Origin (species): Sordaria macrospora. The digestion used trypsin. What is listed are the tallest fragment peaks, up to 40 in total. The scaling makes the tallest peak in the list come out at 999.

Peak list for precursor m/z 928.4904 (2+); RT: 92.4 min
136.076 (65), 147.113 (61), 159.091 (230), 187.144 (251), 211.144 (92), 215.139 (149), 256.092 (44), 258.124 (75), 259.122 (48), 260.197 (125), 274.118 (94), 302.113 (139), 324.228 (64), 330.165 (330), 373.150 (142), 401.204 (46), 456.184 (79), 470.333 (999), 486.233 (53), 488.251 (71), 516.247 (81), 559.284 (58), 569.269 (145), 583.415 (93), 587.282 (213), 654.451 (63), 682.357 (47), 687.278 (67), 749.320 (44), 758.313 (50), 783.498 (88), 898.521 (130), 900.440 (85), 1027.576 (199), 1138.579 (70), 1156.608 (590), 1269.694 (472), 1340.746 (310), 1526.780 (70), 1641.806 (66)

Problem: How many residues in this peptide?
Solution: Residues: 16.

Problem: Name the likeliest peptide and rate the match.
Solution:
1. TLDWAIEEDEALPLLK (99%)

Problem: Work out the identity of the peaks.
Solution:
m/z 147.113: y(1)
m/z 159.091: imm W
m/z 187.144: a(2)
m/z 211.144: internal LP
m/z 215.139: b(2)
m/z 258.124: internal WA
m/z 260.197: y(2)
m/z 274.118: internal DW-28
m/z 302.113: internal DW
m/z 324.228: internal LPL
m/z 330.165: b(3)
m/z 373.150: internal DWA
m/z 470.333: y(4)
m/z 486.233: internal LDWA
m/z 488.251: a(4)
m/z 516.247: b(4)
m/z 559.284: a(5)
m/z 569.269: b(5)-18
m/z 583.415: y(5)
m/z 587.282: b(5)
m/z 654.451: y(6)
m/z 682.357: b(6)-18
m/z 783.498: y(7)
m/z 898.521: y(8)
m/z 1027.576: y(9)
m/z 1156.608: y(10)
m/z 1269.694: y(11)
m/z 1340.746: y(12)

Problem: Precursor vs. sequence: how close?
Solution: The expected m/z is 928.4880, making the error +2.6 ppm.

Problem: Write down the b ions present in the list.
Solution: b2, b3, b4 and b5.